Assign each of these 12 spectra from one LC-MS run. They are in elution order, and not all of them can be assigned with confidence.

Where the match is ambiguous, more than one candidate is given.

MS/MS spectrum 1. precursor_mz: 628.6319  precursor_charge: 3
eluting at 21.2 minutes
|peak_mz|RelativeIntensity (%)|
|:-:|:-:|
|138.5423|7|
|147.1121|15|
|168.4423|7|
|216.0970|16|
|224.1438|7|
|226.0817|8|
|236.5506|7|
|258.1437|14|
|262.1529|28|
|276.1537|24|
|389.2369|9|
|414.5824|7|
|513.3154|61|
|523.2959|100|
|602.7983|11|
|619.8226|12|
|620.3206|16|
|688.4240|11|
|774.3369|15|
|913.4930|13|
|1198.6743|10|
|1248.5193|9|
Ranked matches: {"RTDSGEQGSSDQLPPPGR": "60%"}
Matched peaks:
* 523.2959 = y5
* 262.1529 = y5++
* 774.3369 = b7
* 1248.5193 = b12

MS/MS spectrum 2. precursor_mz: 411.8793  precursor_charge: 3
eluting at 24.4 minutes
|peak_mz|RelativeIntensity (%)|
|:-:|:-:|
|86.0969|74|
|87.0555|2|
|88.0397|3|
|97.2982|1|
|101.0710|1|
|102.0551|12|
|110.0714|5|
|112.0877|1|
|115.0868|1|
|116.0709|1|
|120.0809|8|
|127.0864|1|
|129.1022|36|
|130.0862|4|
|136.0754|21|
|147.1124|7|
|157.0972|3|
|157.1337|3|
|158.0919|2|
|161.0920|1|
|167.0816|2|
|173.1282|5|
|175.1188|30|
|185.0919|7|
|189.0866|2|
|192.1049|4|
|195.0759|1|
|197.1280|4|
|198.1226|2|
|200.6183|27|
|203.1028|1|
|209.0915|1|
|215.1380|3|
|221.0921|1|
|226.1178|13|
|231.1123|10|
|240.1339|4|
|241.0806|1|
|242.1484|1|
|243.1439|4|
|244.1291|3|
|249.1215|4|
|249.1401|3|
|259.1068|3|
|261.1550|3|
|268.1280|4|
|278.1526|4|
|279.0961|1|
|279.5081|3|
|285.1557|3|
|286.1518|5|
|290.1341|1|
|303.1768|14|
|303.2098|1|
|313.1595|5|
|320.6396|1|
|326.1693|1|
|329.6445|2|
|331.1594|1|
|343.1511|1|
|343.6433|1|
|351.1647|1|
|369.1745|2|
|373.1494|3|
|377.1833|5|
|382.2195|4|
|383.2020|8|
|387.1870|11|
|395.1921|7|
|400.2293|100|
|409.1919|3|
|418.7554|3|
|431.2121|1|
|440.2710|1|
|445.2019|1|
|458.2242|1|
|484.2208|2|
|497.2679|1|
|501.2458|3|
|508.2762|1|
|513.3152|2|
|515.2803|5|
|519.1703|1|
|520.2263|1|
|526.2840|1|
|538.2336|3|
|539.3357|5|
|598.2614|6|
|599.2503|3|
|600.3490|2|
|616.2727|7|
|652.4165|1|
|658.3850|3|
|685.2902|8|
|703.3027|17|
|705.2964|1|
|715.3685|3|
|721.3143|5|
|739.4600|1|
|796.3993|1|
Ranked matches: no peptide assigned

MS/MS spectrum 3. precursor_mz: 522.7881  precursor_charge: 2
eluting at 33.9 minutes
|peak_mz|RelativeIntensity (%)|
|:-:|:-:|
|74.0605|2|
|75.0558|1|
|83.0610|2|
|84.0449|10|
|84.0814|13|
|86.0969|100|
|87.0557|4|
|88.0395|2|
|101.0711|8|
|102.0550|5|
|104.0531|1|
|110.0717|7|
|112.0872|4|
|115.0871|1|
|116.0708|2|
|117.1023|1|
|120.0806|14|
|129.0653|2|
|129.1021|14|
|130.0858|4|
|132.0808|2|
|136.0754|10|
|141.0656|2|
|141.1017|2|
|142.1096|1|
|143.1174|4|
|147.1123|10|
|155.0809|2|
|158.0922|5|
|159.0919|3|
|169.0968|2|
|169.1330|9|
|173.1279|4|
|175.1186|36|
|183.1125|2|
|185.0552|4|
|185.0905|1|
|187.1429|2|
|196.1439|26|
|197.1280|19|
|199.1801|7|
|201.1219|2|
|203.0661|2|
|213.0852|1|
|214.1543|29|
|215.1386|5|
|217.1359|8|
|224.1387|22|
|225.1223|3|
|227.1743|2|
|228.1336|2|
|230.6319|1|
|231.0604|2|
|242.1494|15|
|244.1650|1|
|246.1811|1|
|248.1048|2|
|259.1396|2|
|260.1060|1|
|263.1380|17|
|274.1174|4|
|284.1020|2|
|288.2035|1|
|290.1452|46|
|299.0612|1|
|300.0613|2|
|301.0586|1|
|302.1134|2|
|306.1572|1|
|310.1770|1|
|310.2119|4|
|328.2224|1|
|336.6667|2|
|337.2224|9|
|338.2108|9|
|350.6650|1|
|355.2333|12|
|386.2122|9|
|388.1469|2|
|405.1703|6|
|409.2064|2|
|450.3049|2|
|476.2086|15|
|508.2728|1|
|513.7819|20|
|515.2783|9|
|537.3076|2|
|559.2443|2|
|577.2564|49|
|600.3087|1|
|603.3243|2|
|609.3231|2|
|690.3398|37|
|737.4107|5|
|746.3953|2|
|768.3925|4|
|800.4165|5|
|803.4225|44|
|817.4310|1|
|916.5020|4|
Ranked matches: {"QILTANEQK": "40%"}
Matched peaks:
* 86.0969 = L/I immonium
* 803.4225 = y7
* 690.3398 = y6
* 214.1543 = a2
* 224.1387 = b2-H2O
* 513.7819 = prec-H2O++
* 197.1280 = internal-LT-H2O
* 242.1494 = b2
* 129.1021 = y1-H2O
* 84.0814 = K-NH3 immonium
* 355.2333 = b3
* 84.0449 = E-H2O immonium
* 147.1123 = y1
* 337.2224 = b3-H2O
* 101.0711 = a1
* 199.1801 = internal-IL-CO
* 215.1386 = internal-LT
* 102.0550 = E immonium
* 130.0858 = y1-NH3
* 310.2119 = internal-ILT-H2O
* 87.0557 = N immonium
* 916.5020 = y8
* 225.1223 = b2-NH3
* 227.1743 = internal-IL
* 74.0605 = T immonium
* 187.1429 = internal-LT-CO
* 336.6667 = y6-H2O++
* 328.2224 = internal-ILT

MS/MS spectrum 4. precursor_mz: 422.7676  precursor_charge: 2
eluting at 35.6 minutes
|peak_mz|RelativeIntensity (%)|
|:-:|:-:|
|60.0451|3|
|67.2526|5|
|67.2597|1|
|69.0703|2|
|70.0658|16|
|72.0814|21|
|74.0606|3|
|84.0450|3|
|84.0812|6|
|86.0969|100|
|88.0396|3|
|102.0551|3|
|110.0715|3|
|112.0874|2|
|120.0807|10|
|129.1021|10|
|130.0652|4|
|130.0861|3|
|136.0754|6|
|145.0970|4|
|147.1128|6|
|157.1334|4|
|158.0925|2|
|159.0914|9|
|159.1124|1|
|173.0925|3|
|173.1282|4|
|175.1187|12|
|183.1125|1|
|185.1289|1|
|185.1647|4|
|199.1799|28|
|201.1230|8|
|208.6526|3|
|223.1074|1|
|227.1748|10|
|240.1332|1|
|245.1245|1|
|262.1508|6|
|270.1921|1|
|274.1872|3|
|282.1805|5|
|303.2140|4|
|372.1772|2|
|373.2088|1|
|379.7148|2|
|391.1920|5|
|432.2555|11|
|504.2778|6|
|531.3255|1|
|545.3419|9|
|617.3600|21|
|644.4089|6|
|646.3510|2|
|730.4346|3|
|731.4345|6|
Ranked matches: {"LSVEIRK": "85%"}
Cleavages seen: 5 of 6
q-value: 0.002
Protein match: TATA element modulatory factor 1 TATA binding domain-containing protein (TGGT1_258080, S7UYK8)
Matched peaks:
* 86.0969 = L/I immonium
* 72.0814 = V immonium
* 129.1021 = y1-H2O
* 545.3419 = y4
* 201.1230 = b2
* 84.0812 = K-NH3 immonium
* 644.4089 = y5
* 147.1128 = y1
* 731.4345 = y6
* 282.1805 = b3-H2O
* 173.1282 = a2
* 303.2140 = y2
* 84.0450 = E-H2O immonium
* 102.0551 = E immonium
* 60.0451 = S immonium
* 130.0861 = y1-NH3
* 112.0874 = R-NH3 immonium
* 183.1125 = b2-H2O
* 270.1921 = internal-IR

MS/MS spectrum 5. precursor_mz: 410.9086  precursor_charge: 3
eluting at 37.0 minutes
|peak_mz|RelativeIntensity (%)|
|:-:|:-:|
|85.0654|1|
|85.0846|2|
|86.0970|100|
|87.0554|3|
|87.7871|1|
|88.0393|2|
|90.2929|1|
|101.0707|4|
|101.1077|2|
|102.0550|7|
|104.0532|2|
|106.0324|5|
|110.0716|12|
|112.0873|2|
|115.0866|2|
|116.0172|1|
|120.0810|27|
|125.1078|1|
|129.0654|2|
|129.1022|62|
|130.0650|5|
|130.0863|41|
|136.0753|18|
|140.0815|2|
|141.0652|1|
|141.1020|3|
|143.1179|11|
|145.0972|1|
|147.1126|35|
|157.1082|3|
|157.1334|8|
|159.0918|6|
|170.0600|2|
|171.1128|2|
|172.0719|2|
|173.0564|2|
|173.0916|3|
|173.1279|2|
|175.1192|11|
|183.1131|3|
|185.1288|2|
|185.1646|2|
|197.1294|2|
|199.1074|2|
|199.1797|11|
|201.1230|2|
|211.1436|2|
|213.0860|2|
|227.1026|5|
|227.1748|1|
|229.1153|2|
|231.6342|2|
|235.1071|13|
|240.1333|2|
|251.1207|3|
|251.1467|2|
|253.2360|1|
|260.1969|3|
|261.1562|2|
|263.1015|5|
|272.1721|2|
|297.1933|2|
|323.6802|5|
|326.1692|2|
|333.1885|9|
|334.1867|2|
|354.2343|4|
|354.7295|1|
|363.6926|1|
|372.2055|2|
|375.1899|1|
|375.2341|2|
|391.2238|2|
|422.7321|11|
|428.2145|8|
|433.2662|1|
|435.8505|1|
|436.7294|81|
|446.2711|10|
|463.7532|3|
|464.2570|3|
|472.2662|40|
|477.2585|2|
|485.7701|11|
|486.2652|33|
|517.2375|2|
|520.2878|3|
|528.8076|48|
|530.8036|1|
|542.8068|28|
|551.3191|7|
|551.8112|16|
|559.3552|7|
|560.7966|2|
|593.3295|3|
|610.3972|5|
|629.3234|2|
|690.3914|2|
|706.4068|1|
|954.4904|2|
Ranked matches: {"RFWRPEVLK": "80%"}
Matched peaks:
* 86.0970 = L/I immonium
* 436.7294 = b6++
* 129.1022 = y1-H2O
* 528.8076 = y8-H2O++
* 130.0863 = y1-NH3
* 147.1126 = y1
* 486.2652 = b7++
* 542.8068 = b8++
* 120.0810 = F immonium
* 428.2145 = b6-NH3++
* 102.0550 = E immonium
* 159.0918 = W immonium
* 323.6802 = b4++
* 227.1026 = internal-PE
* 260.1969 = y2
* 372.2055 = b5++
* 477.2585 = b7-H2O++
* 112.0873 = R-NH3 immonium
* 199.1074 = internal-PE-CO
* 326.1692 = internal-PEV
* 101.1077 = K immonium
* 954.4904 = b7-NH3
* 629.3234 = b4-NH3
* 363.6926 = b5-NH3++

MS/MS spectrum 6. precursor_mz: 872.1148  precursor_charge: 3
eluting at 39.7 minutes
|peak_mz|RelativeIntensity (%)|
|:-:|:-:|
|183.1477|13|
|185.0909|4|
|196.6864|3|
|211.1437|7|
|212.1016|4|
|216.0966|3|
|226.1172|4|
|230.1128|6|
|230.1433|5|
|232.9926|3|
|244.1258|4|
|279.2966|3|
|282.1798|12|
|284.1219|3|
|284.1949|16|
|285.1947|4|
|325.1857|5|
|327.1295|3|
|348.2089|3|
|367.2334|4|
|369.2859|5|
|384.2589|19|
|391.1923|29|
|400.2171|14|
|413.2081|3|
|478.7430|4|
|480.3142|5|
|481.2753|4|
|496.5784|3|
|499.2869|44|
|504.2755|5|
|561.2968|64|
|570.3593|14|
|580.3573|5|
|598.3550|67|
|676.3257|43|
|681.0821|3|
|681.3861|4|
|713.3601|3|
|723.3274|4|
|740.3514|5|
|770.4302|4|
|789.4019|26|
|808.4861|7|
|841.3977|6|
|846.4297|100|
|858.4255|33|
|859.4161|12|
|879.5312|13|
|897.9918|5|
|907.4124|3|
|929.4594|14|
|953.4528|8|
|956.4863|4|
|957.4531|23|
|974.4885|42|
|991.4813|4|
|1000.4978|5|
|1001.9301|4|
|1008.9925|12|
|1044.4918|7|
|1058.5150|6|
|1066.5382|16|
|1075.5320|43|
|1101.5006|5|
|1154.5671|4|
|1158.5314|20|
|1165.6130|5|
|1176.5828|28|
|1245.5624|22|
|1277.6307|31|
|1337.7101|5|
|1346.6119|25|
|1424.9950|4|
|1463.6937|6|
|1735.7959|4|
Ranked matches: no reliable match

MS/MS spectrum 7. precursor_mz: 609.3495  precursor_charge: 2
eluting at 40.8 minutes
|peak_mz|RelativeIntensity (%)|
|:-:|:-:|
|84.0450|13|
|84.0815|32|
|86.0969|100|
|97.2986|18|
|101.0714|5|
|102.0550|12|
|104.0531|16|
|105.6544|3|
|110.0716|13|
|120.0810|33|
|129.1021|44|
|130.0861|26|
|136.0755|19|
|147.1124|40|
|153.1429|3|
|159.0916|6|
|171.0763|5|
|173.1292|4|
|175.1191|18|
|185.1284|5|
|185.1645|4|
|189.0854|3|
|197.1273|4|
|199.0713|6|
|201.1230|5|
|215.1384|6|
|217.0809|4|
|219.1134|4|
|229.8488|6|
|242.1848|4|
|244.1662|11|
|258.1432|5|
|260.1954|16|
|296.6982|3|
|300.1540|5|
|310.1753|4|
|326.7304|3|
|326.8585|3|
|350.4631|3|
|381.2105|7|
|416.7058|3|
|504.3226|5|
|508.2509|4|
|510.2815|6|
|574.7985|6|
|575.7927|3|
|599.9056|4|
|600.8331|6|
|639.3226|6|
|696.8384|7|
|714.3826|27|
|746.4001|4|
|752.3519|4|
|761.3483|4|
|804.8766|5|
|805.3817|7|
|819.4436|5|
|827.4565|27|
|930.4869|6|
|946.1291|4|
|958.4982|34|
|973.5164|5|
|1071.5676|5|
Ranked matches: {"RIESLDLMIK": "75%"}
Matched peaks:
* 86.0969 = L/I immonium
* 129.1021 = y1-H2O
* 147.1124 = y1
* 958.4982 = b8
* 84.0815 = K-NH3 immonium
* 827.4565 = b7
* 714.3826 = b6
* 130.0861 = y1-NH3
* 104.0531 = M immonium
* 260.1954 = y2
* 84.0450 = E-H2O immonium
* 102.0550 = E immonium
* 199.0713 = internal-ES-H2O
* 600.8331 = prec-NH3++
* 930.4869 = y8-H2O
* 1071.5676 = b9
* 504.3226 = y4
* 201.1230 = internal-SL
* 173.1292 = internal-SL-CO
* 310.1753 = y5++
* 217.0809 = internal-ES
* 242.1848 = y2-H2O
* 189.0854 = internal-ES-CO

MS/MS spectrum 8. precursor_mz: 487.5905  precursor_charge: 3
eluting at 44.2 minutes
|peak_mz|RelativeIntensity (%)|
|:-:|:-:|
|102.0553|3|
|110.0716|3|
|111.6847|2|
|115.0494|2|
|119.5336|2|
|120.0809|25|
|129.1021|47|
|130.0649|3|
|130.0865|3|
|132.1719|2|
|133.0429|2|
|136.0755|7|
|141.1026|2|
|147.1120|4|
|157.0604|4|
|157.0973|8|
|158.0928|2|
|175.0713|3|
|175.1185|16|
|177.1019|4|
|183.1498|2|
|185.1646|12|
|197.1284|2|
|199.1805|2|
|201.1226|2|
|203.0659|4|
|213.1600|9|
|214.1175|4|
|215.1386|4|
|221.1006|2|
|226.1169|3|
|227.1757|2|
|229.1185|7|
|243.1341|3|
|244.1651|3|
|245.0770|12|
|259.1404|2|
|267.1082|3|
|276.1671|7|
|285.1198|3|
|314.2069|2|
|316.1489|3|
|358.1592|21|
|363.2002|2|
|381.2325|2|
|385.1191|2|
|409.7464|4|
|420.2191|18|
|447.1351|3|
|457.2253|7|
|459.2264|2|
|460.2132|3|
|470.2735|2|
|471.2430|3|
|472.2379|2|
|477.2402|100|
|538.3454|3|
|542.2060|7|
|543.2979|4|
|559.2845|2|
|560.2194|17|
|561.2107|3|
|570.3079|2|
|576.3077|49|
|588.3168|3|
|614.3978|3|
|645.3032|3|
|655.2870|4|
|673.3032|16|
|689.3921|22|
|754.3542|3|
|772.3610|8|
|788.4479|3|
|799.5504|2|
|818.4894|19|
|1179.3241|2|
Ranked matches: unidentified

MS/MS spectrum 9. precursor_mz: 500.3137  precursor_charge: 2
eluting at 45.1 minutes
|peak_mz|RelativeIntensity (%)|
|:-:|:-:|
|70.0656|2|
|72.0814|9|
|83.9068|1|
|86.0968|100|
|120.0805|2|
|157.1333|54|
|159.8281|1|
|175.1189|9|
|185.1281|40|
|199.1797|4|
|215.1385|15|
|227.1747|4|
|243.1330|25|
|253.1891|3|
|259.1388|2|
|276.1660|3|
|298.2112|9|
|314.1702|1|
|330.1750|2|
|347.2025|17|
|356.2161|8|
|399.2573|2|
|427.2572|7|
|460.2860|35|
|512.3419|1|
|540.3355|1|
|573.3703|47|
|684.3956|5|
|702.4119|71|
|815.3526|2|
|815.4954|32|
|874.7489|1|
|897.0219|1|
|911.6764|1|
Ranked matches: no confident match

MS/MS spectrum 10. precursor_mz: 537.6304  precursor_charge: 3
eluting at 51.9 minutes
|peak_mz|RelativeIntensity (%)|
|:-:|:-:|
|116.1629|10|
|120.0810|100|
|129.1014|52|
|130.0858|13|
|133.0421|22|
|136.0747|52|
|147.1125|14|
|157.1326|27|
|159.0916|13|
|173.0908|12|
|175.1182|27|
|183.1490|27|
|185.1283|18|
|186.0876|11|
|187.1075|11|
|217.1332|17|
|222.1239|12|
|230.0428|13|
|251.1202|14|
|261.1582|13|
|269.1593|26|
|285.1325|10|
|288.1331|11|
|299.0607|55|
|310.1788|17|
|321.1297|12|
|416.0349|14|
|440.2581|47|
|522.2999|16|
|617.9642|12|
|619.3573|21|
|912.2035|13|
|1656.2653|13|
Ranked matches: {"LAYAINWIERAYK": "55%"}
Matched peaks:
* 129.1014 = y1-H2O
* 136.0747 = Y immonium
* 157.1326 = a2
* 269.1593 = y4++
* 185.1283 = b2
* 310.1788 = y2
* 147.1125 = y1
* 159.0916 = W immonium
* 130.0858 = y1-NH3

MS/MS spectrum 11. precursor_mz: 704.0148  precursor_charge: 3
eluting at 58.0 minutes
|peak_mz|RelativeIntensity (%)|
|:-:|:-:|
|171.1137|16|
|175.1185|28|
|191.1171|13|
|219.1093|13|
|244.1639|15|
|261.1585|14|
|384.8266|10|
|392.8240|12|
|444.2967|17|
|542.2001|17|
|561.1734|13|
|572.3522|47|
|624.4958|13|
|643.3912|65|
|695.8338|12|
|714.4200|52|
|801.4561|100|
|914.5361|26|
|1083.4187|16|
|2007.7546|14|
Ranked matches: {"AASVFFSEPDGAEASALAGVGR via the M+1 peak": "35%"}
Matched peaks:
* 801.4561 = y9
* 643.3912 = y7
* 572.3522 = y6
* 175.1185 = y1

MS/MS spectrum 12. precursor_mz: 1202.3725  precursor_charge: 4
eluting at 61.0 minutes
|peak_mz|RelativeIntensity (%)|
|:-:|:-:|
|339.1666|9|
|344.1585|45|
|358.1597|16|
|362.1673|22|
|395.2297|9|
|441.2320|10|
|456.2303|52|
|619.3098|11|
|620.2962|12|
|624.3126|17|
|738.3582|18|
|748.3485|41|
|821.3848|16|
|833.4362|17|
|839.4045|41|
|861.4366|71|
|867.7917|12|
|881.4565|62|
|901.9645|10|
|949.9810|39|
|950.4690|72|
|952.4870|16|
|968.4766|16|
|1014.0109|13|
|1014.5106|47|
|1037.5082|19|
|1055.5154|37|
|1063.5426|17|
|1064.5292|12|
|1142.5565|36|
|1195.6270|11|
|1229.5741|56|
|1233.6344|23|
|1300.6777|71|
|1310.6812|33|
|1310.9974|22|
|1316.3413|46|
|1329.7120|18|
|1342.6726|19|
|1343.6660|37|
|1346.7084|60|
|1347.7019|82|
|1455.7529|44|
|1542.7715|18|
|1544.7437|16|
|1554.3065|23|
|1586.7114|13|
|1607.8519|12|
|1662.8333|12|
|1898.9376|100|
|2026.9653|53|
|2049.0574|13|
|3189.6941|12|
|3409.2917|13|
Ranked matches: no confident match

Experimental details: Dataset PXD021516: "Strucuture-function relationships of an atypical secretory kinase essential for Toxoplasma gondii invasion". Species sampled: Toxoplasma gondii GT1. Toxoplasma gondii tachyzoites with the rhoptry kinase RON13 knocked down were compared with parental parasites. RON4 was immunoprecipitated and analysed by mass spectrometry to study the RON complex. The study aims to show how RON13 affects phosphorylation and invasion. RON4 immunoprecipitate run into SDS-PAGE gel, in-gel trypsin digestion, nanoLC (Easy nLC 1000, C18) on Q Exactive Plus Orbitrap. Cleaved with trypsin. What were the spectra measured on? Q Exactive Plus.